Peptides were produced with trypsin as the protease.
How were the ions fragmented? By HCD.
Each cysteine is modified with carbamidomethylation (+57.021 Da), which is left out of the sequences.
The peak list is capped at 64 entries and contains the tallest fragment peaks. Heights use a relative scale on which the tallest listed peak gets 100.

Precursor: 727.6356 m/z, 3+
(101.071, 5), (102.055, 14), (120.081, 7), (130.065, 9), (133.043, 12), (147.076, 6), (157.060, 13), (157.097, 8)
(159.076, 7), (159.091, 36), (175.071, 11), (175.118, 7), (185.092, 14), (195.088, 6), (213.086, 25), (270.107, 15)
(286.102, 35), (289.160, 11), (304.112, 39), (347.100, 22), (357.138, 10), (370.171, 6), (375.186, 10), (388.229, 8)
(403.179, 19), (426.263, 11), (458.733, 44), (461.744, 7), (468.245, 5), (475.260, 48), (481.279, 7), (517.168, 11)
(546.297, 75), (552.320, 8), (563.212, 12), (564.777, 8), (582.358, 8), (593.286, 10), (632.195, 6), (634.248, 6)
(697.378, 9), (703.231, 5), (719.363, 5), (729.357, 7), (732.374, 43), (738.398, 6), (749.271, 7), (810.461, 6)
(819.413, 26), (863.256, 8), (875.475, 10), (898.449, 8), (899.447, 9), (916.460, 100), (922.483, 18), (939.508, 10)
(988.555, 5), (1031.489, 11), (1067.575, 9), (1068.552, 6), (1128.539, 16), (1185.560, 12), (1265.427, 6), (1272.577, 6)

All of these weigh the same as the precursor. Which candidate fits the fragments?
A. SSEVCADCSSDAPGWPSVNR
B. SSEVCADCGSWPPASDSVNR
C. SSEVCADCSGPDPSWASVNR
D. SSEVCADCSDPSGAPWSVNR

Answer: C
Matched b and y fragment ions: 13 for A, 13 for B, 21 for C and 13 for D.

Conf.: 99%
Fragment annotation:
175.118	y1
289.160	y2
388.229	y3
475.260	y4
546.297	y5
732.374	y6
819.413	y7
916.460	y8
458.733	y8++
1031.489	y9
1128.539	y10
564.777	y10++
1185.560	y11
593.286	y11++
175.071	b2
304.112	b3
403.179	b4
563.212	b5
634.248	b6
749.271	b7
1265.427	b12
898.449	y8-H2O
157.060	b2-H2O
286.102	b3-H2O
147.076	a2
375.186	a4
157.097	internal PS-CO
159.076	internal AS
185.092	internal PS
213.086	internal PD
270.107	internal GPD
347.100	internal CAD
357.138	internal SGPD
102.055	immonium E
133.043	immonium C(cam)
159.091	immonium W